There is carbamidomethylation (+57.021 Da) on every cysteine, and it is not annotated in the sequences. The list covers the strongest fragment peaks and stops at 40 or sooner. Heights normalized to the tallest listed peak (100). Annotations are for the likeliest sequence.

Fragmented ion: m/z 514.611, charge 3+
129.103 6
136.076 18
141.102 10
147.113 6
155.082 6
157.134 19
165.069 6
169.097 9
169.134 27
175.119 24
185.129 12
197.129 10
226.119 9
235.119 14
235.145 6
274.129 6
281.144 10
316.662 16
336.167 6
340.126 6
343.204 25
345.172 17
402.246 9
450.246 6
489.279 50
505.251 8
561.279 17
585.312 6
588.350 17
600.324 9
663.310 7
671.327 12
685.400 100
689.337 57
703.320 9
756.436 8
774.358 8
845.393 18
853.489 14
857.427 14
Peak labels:
y1 +R 175.119
y4 +GVA 402.246
y5 +S 489.279
y6 +V 588.350
y7 +P 685.400
y7(2+) 343.204
y8 +A 756.436
y9 +P 853.489
b2 +HP 235.119
b3 +T 336.167
b5 +PQ 561.279
b5(2+) 281.144
b6(2+) +A 316.662
b7 +G 689.337
b7(2+) 345.172
b9 +PA 857.427
b7-H2O 671.327
internal PA-CO 141.102
internal GP 155.082
internal PA 169.097
internal PV-CO 169.134
internal PV 197.129
internal PQ 226.119
Peptide call: HPTPQAGPAPVSGVAR
Probability: 99%
Mods: none
Monoisotopic mass: 1540.8110 Da
Intensity explained: 76%
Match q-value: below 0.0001
Source protein: Iron-sulfur cluster carrier protein (Pden_0581, A1AZJ9)
Residues: 108-123
Organism: Paracoccus denitrificans
Observed mass: 1540.811 Da

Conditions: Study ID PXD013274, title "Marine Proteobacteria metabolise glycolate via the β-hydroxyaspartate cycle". The analysed material came from Paracoccus denitrificans PD1222. Digestion was done with trypsin. The measurements were made on Q Exactive.